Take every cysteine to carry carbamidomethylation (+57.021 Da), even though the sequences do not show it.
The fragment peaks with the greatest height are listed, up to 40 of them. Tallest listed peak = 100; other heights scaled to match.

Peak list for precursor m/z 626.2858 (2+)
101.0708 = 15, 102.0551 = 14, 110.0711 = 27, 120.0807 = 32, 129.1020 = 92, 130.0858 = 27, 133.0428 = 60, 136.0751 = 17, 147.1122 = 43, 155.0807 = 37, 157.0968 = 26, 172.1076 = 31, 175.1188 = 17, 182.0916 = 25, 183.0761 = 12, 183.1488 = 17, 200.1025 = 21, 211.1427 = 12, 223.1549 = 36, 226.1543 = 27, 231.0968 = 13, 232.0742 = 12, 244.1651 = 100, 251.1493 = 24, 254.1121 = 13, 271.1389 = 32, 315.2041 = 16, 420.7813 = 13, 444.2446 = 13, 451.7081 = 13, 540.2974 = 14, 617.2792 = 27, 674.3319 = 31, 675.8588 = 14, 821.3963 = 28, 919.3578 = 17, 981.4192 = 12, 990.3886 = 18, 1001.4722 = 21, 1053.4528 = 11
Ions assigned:
| m/z | ion |
|---|---|
| 147.11 | y1 +K |
| 244.17 | y2 +P |
| 315.20 | y3 +A |
| 444.24 | y4 +E |
| 674.33 | y6 +TE |
| 821.40 | y7 +F |
| 981.42 | y8 +C |
| 200.10 | b2 +QA |
| 271.14 | b3 +A |
| 129.10 | y1-H2O |
| 130.09 | y1-NH3 |
| 226.15 | y2-H2O |
| 182.09 | b2-H2O |
| 183.08 | b2-NH3 |
| 254.11 | b3-NH3 |
| 919.36 | b8-H2O |
| 990.39 | b9-H2O |
| 101.07 | a1 |
| 172.11 | a2 |
| 617.28 | precursor-H2O²⁺ |
| 231.10 | int TE |
| 232.07 | int AC |
| 102.06 | imm E |
| 120.08 | imm F |
| 133.04 | imm C(cam) |
Proposed sequence: QAACFTEEAPK
ID confidence: secure, 99%
Next best: none
Elemental formula: C53H82N14O19S | Calculated monoisotopic mass: 1250.5601 Da | Share of listed intensity explained: 71% | Specificity: one end was not made by the enzyme | Order not fixed by the main ion series: Q1-A2, T6-E7

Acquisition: The sample comes from Salmo salar. Sample conditions: material: blood serum. The digest was prepared with trypsin. Data were collected with HCD fragmentation on Q Exactive.